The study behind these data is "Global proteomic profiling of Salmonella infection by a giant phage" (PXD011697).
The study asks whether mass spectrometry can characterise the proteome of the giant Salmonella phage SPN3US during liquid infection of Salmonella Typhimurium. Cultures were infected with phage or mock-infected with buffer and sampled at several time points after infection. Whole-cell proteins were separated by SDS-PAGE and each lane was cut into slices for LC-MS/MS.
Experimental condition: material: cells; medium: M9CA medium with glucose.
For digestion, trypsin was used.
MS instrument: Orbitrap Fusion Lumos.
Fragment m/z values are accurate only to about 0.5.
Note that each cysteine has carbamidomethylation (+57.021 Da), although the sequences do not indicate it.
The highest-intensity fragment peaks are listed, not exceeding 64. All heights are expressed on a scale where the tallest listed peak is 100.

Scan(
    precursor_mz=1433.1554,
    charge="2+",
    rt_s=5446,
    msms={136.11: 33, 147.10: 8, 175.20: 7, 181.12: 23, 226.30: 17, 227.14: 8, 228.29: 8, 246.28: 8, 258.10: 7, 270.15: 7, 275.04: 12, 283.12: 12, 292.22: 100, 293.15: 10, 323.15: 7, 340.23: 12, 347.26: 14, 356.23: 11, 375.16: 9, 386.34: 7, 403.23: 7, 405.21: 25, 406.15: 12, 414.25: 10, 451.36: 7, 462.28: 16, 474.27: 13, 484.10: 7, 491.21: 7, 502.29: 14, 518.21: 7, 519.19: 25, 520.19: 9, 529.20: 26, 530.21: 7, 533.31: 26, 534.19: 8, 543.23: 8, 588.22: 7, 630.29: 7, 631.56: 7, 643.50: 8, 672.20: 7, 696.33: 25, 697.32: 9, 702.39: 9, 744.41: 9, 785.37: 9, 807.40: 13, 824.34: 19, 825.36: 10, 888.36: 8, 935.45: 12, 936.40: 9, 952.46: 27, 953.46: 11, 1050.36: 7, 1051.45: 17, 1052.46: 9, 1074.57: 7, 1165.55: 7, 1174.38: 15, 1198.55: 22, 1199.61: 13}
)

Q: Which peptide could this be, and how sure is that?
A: YQINPQGMDTSSMDVFVQQYADTVK
Conf.: secure, 99%

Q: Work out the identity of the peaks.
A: 147.10: y1 +K; 246.28: y2 +V; 347.26: y3 +T; 462.28: y4 +D; 533.31: y5 +A; 696.33: y6 +Y; 824.34: y7 +Q; 952.46: y8 +Q; 1051.45: y9 +V; 1198.55: y10 +F; 292.22: b2 +YQ; 405.21: b3 +I; 519.19: b4 +N; 744.41: b6 +PQ; 807.40: y7-17; 935.45: y8-17; 275.04: b2-17; 502.29: b4-17; 491.21: a4; 588.22: a5; 520.19: b4 13C; 534.19: y5 13C; 697.32: y6 13C; 825.36: y7 13C; 936.40: y8-17 13C; 953.46: y8 13C; 1052.46: y9 13C; 1199.61: y10 13C

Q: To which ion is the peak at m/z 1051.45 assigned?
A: mz=1051.45; ion=y9; description=the last 9 residues (VQQYADTVK), charge 1+